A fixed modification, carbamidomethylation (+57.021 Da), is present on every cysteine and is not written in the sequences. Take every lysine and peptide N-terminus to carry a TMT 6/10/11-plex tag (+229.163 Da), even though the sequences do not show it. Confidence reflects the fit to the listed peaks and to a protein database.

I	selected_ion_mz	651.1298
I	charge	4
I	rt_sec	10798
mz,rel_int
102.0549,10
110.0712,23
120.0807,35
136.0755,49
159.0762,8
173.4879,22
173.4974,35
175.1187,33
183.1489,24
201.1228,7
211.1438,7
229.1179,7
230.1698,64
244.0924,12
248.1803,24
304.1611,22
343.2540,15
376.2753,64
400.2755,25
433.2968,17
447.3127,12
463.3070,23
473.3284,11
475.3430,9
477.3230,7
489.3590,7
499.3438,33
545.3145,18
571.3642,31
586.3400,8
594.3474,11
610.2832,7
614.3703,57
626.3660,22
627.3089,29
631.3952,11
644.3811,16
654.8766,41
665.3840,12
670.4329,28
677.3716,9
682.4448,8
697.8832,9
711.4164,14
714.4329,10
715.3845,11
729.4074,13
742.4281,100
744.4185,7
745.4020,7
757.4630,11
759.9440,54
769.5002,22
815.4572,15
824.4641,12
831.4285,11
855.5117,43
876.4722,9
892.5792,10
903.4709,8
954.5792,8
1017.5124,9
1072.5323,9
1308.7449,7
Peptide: GLVDQLVEPLGPGLKPPEER, 98%
Modified residues: only the fixed ones | Molecular formula: C112[13C]8H199N27[15N]2O34 | Calculated monoisotopic mass: 2600.4943 Da | Precursor error: -1.6 ppm | Matched intensity: 46% | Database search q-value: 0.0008
Peak annotations: b5 = 742.4281, whole tag = 230.1698, b4 = 614.3703, y12²⁺ = 759.9440, b6 = 855.5117, y10²⁺ = 654.8766, b3 = 499.3438, y1 = 175.1187, y5 = 627.3089, b2 = 400.2755, y2 = 304.1611, y9²⁺ = 626.3660, y13-H2O²⁺ = 815.4572, y11²⁺ = 711.4164, y13²⁺ = 824.4641, imm. E = 102.0549, a5 = 714.4329, b7 = 954.5792, y10 = 1308.7449, y5-NH3 = 610.2832

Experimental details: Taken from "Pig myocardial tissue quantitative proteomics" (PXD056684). The biological material was derived from Sus scrofa domesticus. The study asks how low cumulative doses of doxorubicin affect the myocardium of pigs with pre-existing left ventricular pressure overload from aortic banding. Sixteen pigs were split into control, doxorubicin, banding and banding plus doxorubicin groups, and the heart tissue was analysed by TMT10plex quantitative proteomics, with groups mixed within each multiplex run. The sample: strain: Large White; material: myocardial tissue. The proteins had been digested by trypsin. Peptides were fragmented with HCD and the spectra were recorded on Orbitrap Fusion.